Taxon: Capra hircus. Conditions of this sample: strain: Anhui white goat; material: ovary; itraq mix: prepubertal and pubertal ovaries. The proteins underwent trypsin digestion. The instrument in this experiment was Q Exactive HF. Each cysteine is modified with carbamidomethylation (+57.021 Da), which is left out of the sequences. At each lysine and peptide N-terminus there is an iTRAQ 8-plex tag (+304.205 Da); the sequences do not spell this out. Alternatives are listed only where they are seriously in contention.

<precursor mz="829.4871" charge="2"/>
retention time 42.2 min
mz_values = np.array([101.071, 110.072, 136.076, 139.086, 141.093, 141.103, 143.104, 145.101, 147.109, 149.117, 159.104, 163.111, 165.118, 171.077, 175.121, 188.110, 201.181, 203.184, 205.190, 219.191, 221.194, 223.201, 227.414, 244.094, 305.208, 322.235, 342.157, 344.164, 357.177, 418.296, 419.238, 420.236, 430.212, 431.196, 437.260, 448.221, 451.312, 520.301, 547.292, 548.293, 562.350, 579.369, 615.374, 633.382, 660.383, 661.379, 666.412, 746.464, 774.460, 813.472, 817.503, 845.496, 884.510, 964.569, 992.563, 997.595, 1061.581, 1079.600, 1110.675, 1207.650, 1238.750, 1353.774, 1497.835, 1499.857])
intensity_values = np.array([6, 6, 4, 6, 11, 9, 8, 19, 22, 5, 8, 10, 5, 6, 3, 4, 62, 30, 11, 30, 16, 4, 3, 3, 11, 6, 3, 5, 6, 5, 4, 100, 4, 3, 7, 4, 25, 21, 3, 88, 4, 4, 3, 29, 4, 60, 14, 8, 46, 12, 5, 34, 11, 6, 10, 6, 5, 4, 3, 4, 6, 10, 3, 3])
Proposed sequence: DQILAFSQK
Confidence: 99%
PTMs: only the fixed ones
Chemical formula: C61[13C]14H124N18[15N]2O21
Precursor mass error: -3.8 ppm
Share of listed intensity explained: 59%
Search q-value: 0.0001
Precursor neutral mass: 1656.960 Da
Peak assignments: 420.24 = b1; 548.29 = b2; 661.38 = b3; 774.46 = b4; 845.50 = b5; 633.38 = a3; 451.31 = y1; 520.30 = a2; 666.41 = y3; 813.47 = y4; 884.51 = y5; 305.21 = whole tag; 992.56 = b6; 746.46 = a4; 101.07 = immonium Q; 997.60 = y6; 964.57 = a6; 1238.75 = y8; 1061.58 = b7-H2O; 817.50 = a5; 562.35 = y2-NH3; 579.37 = y2; 1079.60 = b7; 1207.65 = b8; 1110.68 = y7